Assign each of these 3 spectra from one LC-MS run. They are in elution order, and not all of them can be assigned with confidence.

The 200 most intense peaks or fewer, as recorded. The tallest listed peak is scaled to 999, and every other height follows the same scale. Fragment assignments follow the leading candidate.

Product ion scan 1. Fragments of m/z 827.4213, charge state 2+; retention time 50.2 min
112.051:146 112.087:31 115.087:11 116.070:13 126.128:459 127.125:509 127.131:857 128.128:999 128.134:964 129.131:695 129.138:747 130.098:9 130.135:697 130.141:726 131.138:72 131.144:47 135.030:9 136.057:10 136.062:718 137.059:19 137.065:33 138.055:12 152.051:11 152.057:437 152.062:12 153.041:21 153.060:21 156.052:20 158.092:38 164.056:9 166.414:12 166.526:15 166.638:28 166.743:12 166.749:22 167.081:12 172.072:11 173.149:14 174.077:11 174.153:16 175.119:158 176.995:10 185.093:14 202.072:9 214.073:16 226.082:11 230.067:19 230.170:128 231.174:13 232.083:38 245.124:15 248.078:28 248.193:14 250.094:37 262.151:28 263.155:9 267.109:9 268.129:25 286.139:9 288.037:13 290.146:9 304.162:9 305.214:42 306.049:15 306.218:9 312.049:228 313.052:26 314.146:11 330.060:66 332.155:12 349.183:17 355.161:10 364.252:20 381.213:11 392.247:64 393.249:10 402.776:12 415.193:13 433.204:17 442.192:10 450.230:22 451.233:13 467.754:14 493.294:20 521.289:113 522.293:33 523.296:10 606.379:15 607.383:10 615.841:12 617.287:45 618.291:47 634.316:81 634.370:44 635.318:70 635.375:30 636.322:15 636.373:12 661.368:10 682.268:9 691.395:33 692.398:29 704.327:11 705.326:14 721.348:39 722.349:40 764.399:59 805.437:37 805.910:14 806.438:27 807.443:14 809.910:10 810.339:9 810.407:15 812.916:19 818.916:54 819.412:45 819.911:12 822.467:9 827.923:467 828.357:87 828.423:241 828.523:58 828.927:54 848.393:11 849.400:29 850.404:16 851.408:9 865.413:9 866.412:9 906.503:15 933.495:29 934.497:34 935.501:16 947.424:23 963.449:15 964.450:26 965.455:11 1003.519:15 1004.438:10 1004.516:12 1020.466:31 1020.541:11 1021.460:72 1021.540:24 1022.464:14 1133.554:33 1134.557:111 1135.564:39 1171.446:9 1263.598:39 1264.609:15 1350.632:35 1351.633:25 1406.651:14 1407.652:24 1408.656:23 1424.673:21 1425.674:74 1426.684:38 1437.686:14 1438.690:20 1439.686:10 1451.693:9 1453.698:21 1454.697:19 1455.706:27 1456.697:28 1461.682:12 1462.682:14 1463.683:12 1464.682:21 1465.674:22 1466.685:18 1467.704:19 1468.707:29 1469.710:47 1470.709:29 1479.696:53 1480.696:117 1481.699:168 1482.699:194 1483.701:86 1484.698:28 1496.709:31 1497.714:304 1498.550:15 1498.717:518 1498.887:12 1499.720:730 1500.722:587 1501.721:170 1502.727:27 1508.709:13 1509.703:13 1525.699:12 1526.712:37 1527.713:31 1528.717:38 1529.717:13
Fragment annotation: imm(R-NH3) 112.087, reporter 126.128, reporter 127.125, reporter 127.131, reporter 128.128, reporter 128.134, reporter 129.131, reporter 129.138, reporter 130.135, reporter 130.141, reporter 131.138, reporter 131.144, y1-NH3 158.092, y1 175.119, y2-NH3 245.124, y2 262.151, y2 isotope 263.155, tag ion 305.214, tag ion isotope 306.218, y3-NH3 332.155, y3 349.183, a1 364.252, b1 392.247, b1 isotope 393.249, y4-NH3 433.204, y4 450.230, y4 isotope 451.233, a2 493.294, b2 521.289, b2 isotope 522.293, b2 2nd isotope 523.296, a3 606.379, a3 isotope 607.383, y6-NH3 617.287, y6 634.316, b3 634.370, b3 isotope 635.375, b3 2nd isotope 636.373, b4 691.395, b4 isotope 692.398, y7-NH3 704.327, y7 721.348, b5 805.437, b5 isotope 806.438, b5 2nd isotope 807.443, precursor-NH3++ 818.916, precursor-NH3++ isotope 819.412, precursor-NH3++ 2nd isotope 819.911, y8 849.400, y8 isotope 850.404, y8 2nd isotope 851.408, b6 933.495, b6 isotope 934.497, b6 2nd isotope 935.501, y9 963.449, y10 1020.466, y11 1133.554
First choice: (+304.21)-SELGNQSPSTSSR
Reliability: 99%

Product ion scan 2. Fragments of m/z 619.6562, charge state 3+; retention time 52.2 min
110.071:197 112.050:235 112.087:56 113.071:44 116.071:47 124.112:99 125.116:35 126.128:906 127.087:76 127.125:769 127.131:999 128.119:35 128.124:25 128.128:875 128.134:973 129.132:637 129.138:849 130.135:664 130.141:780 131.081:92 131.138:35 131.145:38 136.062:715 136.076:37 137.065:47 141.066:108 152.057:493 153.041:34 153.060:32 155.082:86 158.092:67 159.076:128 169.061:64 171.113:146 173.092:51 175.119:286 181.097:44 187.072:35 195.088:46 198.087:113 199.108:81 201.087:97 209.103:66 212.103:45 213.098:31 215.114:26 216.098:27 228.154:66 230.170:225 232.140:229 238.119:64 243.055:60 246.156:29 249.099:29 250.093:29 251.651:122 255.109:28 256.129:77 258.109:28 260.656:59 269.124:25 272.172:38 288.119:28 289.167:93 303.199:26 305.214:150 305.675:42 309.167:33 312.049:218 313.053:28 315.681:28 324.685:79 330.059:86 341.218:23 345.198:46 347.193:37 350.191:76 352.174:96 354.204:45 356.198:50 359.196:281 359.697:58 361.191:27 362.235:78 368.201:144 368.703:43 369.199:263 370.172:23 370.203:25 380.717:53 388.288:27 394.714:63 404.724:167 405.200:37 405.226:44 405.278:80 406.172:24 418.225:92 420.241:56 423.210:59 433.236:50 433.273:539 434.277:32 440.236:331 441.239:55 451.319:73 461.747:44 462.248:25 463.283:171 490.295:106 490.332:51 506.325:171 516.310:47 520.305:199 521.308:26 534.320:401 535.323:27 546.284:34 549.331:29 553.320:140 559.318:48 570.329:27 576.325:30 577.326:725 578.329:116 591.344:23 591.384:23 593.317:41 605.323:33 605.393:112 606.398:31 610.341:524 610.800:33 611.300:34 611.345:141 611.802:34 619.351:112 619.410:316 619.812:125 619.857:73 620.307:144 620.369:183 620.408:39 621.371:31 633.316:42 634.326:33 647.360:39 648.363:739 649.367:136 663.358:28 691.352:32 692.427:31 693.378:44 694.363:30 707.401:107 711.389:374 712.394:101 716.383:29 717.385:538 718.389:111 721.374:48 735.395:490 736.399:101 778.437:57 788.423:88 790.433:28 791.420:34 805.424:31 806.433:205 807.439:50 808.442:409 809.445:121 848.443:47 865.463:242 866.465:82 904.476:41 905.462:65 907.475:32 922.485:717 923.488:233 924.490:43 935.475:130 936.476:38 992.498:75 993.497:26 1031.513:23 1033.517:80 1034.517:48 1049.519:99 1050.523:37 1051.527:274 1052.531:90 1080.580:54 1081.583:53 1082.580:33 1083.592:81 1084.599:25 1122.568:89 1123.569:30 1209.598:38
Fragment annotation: imm(H) 110.071, imm(R-NH3) 112.087, reporter 126.128, int(GP-CO) 127.087, reporter 127.125, reporter 127.131, reporter 128.124, reporter 128.128, reporter 128.134, reporter 129.132, reporter 129.138, reporter 130.135, reporter 130.141, int(TG-CO) 131.081, reporter 131.138, reporter 131.145, int(TG-H2O) 141.066, int(GP) 155.082, y1-NH3 158.092, int(TG) 159.076, int(EG-H2O) 169.061, int(GL) 171.113, int(AE-CO) 173.092, y1 175.119, int(PT-H2O) 181.097, int(EG) 187.072, int(HG) 195.088, int(TGG-H2O) 198.087, int(PT) 199.108, int(AE) 201.087, int(AH) 209.103, int(GGP) 212.103, y2-NH3 215.114, int(TGG) 216.098, y2 232.140, int(GPT-H2O) 238.119, int(GPT) 256.129, int(AEG) 258.109, int(SAE) 288.119, tag ion 305.214, y6++ 305.675, y7-H2O++ 347.193, y3-NH3 352.174, y7++ 356.198, b1 362.235, y3 369.199, y3 isotope 370.203, y8++ 404.724, y8++ isotope 405.226, y4-NH3 423.210, y9++ 433.236, y4 440.236, y4 isotope 441.239, y10++ 461.747, y10++ isotope 462.248, b2 463.283, b3 520.305, b3 isotope 521.308, a4 549.331, y5 553.320, b4-H2O 559.318, b4 577.326, b4 isotope 578.329, y6-NH3 593.317, y6 610.341, y6 isotope 611.345, a5 620.369, a5 isotope 621.371, b5 648.363, b5 isotope 649.367, y7-H2O 693.378, y7-NH3 694.363, a6 707.401, y7 711.389, y7 isotope 712.394, b6-H2O 717.385, b6-H2O isotope 718.389, b6 735.395, b6 isotope 736.399, a7 778.437, b7-H2O 788.423, y8-H2O 790.433, y8-NH3 791.420, b7 806.433, b7 isotope 807.439, y8 808.442, y8 isotope 809.445, y9-NH3 848.443, y9 865.463, y9 isotope 866.465, y10-H2O 904.476, y10-NH3 905.462, a8 907.475, y10 922.485, y10 isotope 923.488, y10 2nd isotope 924.490, b8 935.475, b8 isotope 936.476, b9 992.498, b9 isotope 993.497, b10-H2O 1031.513, y11-H2O 1033.517, y11-H2O isotope 1034.517, b10 1049.519, b10 isotope 1050.523, y11 1051.527, y11 isotope 1052.531, y12 1122.568, y12 isotope 1123.569, y13 1209.598
First choice: (+304.21)-GTGGASAEGGPTGLAHGR
Reliability: 99%

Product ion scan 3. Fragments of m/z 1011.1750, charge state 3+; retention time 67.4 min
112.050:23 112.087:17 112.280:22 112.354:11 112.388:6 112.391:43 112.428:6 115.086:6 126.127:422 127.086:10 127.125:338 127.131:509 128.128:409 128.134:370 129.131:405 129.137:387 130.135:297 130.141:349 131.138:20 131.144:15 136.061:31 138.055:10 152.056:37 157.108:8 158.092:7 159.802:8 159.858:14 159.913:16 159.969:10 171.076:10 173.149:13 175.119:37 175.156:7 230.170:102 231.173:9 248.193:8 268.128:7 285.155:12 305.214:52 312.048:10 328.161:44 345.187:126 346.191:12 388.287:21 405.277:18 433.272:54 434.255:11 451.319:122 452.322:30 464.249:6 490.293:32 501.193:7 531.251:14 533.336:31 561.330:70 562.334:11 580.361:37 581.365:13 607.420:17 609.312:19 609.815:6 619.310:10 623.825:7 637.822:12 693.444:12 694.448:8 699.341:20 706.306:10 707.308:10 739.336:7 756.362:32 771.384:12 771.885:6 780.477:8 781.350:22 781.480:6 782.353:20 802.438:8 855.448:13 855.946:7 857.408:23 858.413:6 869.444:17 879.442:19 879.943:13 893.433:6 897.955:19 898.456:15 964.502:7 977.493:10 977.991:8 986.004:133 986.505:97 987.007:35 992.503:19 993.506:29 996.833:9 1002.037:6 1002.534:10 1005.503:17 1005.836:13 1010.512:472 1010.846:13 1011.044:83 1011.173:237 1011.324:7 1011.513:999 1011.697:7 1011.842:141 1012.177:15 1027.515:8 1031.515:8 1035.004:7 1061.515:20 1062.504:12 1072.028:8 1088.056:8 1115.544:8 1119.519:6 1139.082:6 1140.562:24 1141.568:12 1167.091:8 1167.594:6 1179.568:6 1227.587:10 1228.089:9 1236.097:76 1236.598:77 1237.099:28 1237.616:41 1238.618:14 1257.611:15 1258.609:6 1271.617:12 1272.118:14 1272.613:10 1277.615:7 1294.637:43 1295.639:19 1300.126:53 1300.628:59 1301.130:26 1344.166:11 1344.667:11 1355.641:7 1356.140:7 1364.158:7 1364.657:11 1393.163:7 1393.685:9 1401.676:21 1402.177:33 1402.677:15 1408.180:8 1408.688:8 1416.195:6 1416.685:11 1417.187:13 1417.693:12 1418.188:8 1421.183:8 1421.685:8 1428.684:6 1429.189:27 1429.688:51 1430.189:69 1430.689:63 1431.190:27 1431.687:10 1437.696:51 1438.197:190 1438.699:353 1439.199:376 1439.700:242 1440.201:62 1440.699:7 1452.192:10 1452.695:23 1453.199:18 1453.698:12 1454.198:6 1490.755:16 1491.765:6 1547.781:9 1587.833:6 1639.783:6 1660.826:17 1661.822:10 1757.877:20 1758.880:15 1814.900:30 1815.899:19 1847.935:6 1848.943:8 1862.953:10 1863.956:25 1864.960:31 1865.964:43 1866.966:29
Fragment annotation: imm(R-NH3) 112.087, reporter 126.127, reporter 127.125, reporter 127.131, reporter 128.128, reporter 128.134, reporter 129.131, reporter 129.137, reporter 130.135, reporter 130.141, reporter 131.138, reporter 131.144, y1-H2O 157.108, y1-NH3 158.092, y1 175.119, tag ion 305.214, a1 405.277, b1 433.272, b2 490.293, y7 699.341, y8-NH3 739.336, y8 756.362, b6 802.438, precursor-NH3+++ 1005.503, precursor-NH3+++ isotope 1005.836, precursor+++ 1011.173, y22-NH3++ 1035.004, y23++ 1072.028, y24++ 1115.544, b23++ 1167.091, b23++ isotope 1167.594, y26++ 1179.568, y28++ 1271.617, y28++ isotope 1272.118, y28++ 2nd isotope 1272.613, y29++ 1300.126, y29++ isotope 1300.628, y29++ 2nd isotope 1301.130, b29++ 1429.189, b29++ isotope 1429.688, b29++ 2nd isotope 1430.189, b29++ 3rd isotope 1430.689
First choice: (+304.21)-QGPSGASGERGPPGPM(+15.99)GPPGLAGPPGESGR
Reliability: 60%

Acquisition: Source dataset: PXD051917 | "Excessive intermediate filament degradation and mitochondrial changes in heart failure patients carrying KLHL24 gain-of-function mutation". Species of origin: Homo sapiens. The enzyme used for digestion was trypsin. The instrument in this experiment was Orbitrap Exploris 480; ions were fragmented by HCD.